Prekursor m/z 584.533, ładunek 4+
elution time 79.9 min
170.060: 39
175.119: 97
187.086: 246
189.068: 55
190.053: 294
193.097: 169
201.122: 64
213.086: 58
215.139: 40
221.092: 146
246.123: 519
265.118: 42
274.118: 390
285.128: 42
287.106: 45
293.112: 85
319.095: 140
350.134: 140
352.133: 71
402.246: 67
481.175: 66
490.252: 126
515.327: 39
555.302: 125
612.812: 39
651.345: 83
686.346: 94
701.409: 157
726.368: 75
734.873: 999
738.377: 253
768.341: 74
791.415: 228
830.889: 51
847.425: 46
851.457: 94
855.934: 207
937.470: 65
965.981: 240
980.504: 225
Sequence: SWMGYELPFDRHDWIINR
Estimated probability: 0.99
Modified residues: none
Calculated mass: 2334.1004 Da
Backbone bonds with an ion: 13 of 17
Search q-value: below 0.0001
Protein match: Holocytochrome c-type synthase (HCCS, P53701)
Residues: 200-217
Order not fixed by the main ion series: S1-W2, R11-D13, I16-N17
Marked peaks: y1 +R (175.119), y3 +IN (402.246), y4 +I (515.327), y5 +W (701.409), y8(2+) +RHD (555.302), y9(2+) +D (612.812), y10(2+) +F (686.346), y11(2+) +P (734.873), y11(3+) (490.252), y12(2+) +L (791.415), y13(2+) +E (855.934), y14(2+) +Y (937.470), y15(2+) +G (965.981), b2 +SW (274.118), y11-NH3(2+) (726.368), y13-NH3(2+) (847.425), a2 (246.123), internal MG (189.068), internal GY-CO (193.097), internal GY (221.092), internal YE-CO (265.118), internal YE (293.112), internal GYE (350.134), internal MGY (352.133), internal MGYE (481.175), internal PFDRHD (768.341)

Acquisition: Species of origin: Homo sapiens. Conditions of this sample: strain: HEK293; material: cell lysate; extract: GFP-Trap affinity pull-down. The protein sample was treated with trypsin for digestion. The instrument in this experiment was Q Exactive HF-X; ions were fragmented by HCD.